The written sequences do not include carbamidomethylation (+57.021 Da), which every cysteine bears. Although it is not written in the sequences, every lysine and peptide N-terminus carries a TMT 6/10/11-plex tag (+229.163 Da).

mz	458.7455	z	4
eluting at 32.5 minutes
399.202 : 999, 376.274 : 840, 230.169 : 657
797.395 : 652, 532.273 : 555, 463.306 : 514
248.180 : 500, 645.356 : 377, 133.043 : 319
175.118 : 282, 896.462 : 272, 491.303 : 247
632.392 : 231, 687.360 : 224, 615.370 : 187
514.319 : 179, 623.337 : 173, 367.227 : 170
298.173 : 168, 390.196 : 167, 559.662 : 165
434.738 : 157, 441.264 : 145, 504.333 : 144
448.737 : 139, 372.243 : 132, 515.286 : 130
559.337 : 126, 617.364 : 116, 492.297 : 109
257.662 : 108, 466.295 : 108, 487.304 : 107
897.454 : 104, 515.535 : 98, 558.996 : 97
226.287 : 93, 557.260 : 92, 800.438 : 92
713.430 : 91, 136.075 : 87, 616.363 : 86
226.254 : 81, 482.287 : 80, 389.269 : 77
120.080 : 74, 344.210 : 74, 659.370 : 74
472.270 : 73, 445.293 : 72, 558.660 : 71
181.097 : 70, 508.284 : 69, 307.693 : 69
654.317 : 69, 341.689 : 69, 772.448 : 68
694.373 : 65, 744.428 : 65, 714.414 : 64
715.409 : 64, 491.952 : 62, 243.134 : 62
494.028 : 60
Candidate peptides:
1) HVESDVLEACSK | 99%
Theoretical neutral mass: 1830.9551 Da; Backbone bonds with an ion: 10 of 11; From protein: Cohesin subunit SA-1 (STAG1, Q8WVM7); Location: 627-638; Neutral mass: 1830.953 Da
Labelled peaks: immonium C(cam) at 133.043, cleaved tag at 230.169, b3²⁺ at 298.173, b4²⁺ at 341.689, b1 at 367.227, y1 at 376.274, b5-H2O²⁺ at 390.196, b5²⁺ at 399.202, y2-H2O at 445.293, b6²⁺ at 448.737, y2 at 463.306, b2 at 466.295, y3 at 623.337, y4 at 694.373, b5 at 797.395, b6 at 896.462

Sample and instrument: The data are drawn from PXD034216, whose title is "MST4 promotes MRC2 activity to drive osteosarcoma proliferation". Sample origin: Homo sapiens. Experimental condition: strain: SaOS-2; material: osteosarcoma cells; tmt mix: MST4 overexpression and empty vector control, three replicates each. Protein digestion was performed with trypsin. MS2 spectra: HCD, acquired on Orbitrap Fusion.